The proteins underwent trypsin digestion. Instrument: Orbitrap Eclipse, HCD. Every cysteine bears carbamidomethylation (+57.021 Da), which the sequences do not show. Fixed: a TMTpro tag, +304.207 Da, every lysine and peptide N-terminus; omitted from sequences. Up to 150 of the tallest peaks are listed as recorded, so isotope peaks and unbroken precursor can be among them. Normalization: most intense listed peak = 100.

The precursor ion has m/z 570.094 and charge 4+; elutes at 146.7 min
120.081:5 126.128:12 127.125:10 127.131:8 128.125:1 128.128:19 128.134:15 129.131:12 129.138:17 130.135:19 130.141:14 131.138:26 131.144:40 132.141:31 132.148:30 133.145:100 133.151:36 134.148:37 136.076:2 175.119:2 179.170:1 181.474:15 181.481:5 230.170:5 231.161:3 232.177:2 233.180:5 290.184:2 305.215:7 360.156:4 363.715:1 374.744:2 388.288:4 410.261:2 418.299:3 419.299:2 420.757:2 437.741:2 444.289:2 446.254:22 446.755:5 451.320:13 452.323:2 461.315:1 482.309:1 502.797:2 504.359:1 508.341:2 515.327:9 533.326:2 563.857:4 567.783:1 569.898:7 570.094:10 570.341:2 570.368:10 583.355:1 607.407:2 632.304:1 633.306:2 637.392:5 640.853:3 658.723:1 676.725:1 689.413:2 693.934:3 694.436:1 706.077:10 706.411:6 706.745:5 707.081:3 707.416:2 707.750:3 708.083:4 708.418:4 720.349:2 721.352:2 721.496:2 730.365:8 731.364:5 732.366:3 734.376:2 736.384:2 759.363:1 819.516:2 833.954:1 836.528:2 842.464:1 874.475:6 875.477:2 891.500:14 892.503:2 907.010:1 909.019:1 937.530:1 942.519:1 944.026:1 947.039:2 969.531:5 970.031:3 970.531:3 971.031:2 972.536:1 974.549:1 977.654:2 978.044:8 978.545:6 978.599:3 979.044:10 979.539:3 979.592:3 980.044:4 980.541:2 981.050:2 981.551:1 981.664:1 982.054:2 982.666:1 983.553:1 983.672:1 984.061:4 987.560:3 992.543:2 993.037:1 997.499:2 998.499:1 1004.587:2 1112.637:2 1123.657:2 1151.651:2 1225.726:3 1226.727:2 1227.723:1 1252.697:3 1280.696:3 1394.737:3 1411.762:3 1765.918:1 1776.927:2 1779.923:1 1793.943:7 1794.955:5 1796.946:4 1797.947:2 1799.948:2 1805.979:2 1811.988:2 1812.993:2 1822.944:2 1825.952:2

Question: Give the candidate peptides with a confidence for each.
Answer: RAPFDLFENKK
Confidence: 99%
Could also be: none

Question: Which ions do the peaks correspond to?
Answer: 451.320 is y1 | 563.857 is y4++ | 637.392 is y5++ | 693.934 is y6++ | 909.019 is y10++ | 461.315 is b1 | 231.161 is b1++ | 891.500 is b5 | 446.254 is b5++ | 1004.587 is b6 | 502.797 is b6++ | 1151.651 is b7 | 1280.696 is b8 | 640.853 is b8++ | 1394.737 is b9 | 515.327 is b2-NH3 | 874.475 is b5-NH3 | 437.741 is b5-NH3++ | 987.560 is b6-NH3 | 504.359 is a2 | 1123.657 is a7 | 1252.697 is a8 | 570.094 is p++++ | 360.156 is PFD internal | 120.081 is immonium F | 305.215 is tag ion | 126.128 is tag reporter | 127.125 is tag reporter | 127.131 is tag reporter | 128.125 is tag reporter | 128.128 is tag reporter | 128.134 is tag reporter | 129.131 is tag reporter | 129.138 is tag reporter | 130.135 is tag reporter | 130.141 is tag reporter | 131.138 is tag reporter | 131.144 is tag reporter | 132.141 is tag reporter | 132.148 is tag reporter | 133.145 is tag reporter | 133.151 is tag reporter | 134.148 is tag reporter | 446.755 is b5++ 13C | 452.323 is y1 13C | 570.341 is p++++ 13C | 694.436 is y6++ 13C | 875.477 is b5-NH3 13C | 892.503 is b5 13C